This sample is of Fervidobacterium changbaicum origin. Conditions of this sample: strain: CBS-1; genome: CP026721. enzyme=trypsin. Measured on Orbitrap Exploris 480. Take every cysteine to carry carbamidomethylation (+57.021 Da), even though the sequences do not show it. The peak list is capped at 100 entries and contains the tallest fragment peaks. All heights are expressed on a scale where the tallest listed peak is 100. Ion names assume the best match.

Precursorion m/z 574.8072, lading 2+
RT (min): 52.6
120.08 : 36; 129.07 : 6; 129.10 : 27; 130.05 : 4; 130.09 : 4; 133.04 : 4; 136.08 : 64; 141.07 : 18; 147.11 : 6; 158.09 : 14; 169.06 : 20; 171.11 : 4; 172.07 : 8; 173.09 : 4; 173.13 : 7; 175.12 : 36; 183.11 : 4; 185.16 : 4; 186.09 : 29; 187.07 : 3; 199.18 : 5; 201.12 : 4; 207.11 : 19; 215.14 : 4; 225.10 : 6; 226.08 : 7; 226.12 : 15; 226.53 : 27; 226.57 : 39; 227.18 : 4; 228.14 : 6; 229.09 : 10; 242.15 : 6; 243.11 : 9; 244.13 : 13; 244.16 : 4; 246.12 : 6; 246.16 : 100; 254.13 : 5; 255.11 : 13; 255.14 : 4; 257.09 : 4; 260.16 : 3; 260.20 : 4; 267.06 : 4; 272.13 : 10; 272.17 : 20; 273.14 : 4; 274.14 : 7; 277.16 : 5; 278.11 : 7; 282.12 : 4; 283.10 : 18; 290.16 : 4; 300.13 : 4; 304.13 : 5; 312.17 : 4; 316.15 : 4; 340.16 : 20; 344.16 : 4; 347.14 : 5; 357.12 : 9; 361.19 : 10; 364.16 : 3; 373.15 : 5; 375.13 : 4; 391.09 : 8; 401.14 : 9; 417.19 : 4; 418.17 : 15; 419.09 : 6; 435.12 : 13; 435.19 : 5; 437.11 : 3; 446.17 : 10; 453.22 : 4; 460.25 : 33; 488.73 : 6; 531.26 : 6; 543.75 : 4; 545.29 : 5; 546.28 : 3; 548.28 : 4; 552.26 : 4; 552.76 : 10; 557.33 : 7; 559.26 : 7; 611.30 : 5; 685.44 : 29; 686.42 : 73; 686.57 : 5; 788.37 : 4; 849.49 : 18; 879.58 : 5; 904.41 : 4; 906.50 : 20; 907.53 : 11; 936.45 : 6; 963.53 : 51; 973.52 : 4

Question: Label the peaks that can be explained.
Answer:
| m/z | ion |
|---|---|
| 175.12 | y1 |
| 246.16 | y2 |
| 361.19 | y3 |
| 460.25 | y4 |
| 686.42 | y6 |
| 849.49 | y7 |
| 906.50 | y8 |
| 963.53 | y9 |
| 186.09 | b2 |
| 243.11 | b3 |
| 300.13 | b4 |
| 344.16 | y3-NH3 |
| 169.06 | b2-NH3 |
| 225.10 | b3-H2O |
| 226.08 | b3-NH3 |
| 282.12 | b4-H2O |
| 283.10 | b4-NH3 |
| 446.17 | b5-NH3 |
| 559.26 | b6-NH3 |
| 158.09 | a2 |
| 272.13 | a4 |
| 172.07 | internal NG |
| 187.07 | internal DA |
| 199.18 | internal LI-CO |
| 227.18 | internal LI |
| 229.09 | internal NGG |
| 277.16 | internal YL |
| 278.11 | internal GGY |
| 136.08 | imm(Y) |

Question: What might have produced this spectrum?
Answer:
#1 ANGGYLIVDAR (confidence 99%)

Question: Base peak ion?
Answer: That peak, m/z 246.16, is y2: the last 2 residues (AR), charge 1+.

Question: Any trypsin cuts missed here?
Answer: Zero missed sites.

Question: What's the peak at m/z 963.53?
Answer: The ion observed at m/z 963.53 is y9. It represents the last 9 residues (GGYLIVDAR), charge 1+.

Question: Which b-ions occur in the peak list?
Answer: b2, b3 and b4.